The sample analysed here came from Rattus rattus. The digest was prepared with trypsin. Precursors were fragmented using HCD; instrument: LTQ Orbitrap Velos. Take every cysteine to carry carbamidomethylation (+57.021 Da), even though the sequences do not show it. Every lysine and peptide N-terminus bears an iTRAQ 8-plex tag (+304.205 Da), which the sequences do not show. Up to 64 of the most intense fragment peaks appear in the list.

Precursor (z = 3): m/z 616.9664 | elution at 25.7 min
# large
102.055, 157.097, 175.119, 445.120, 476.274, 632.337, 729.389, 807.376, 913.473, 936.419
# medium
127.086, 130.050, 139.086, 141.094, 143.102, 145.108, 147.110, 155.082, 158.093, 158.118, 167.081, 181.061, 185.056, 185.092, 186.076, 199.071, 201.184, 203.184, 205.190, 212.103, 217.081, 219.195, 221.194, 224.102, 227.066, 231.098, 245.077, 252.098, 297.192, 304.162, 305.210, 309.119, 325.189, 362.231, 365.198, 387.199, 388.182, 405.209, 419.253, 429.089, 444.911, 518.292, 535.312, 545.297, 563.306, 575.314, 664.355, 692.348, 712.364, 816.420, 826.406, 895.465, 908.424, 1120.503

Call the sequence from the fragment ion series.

The uncharged mass of the precursor at m/z 616.9664 (3+) is 1847.877 Da.

The y ions, taken from the C-terminus, build up from water plus a proton (19.018):
y1 175.119: +156.101 = R
y2 304.162: +129.043 = E
y3 405.209: +101.047 = T
y4 518.292: +113.083 = L/I
y5 575.314: +57.022 = G
y6 632.337: +57.023 = G
y7 729.389: +97.052 = P
y8 816.420: +87.031 = S
y9 913.473: +97.053 = P
Step from the last y ion to MH+: 935.41 = a gap, left open

We read the b series from the N-terminus, starting from a proton (1.007):
b1 362.231: +361.224 = G with the terminal +304.21
b2 419.253: +57.022 = G
b3 476.274: +57.021 = G
b4 563.306: +87.032 = S
b5 692.348: +129.042 = E
b6 807.376: +115.028 = D
b7 936.419: +129.043 = E
b9 1120.503: +184.084 = a gap consistent with P + S

This spectrum was matched to GGGSEDEPSPGGLTER, which has a computed mass of 1847.880 Da. The ladders do not distinguish L from I.

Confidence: high, 99%
Peak annotations: [(175.119, "y1+ +R"), (304.162, "y2+ +E"), (405.209, "y3+ +T"), (518.292, "y4+ +L"), (575.314, "y5+ +G"), (632.337, "y6+ +G"), (729.389, "y7+ +P"), (365.198, "y7++"), (816.420, "y8+ +S"), (913.473, "y9+ +P"), (362.231, "b1+ +G"), (419.253, "b2+ +G"), (476.274, "b3+ +G"), (563.306, "b4+ +S"), (692.348, "b5+ +E"), (807.376, "b6+ +D"), (936.419, "b7+ +E"), (1120.503, "b9+ +PS"), (158.093, "y1-NH3+"), (387.199, "y3-H2O+"), (388.182, "y3-NH3+"), (712.364, "y7-NH3+"), (895.465, "y9-H2O+"), (545.297, "b4-H2O+"), (535.312, "a4+"), (664.355, "a5+"), (908.424, "a7+"), (127.086, "int. PG-CO"), (155.082, "int. PG"), (157.097, "int. PS-CO"), (167.081, "int. PS-H2O"), (185.092, "int. PS"), (199.071, "int. SE-H2O"), (212.103, "int. PGG"), (217.081, "int. SE"), (227.066, "int. ED-H2O"), (231.098, "int. TE"), (245.077, "int. ED"), (325.189, "int. PGGL"), (102.055, "imm E"), (305.210, "cleaved tag")]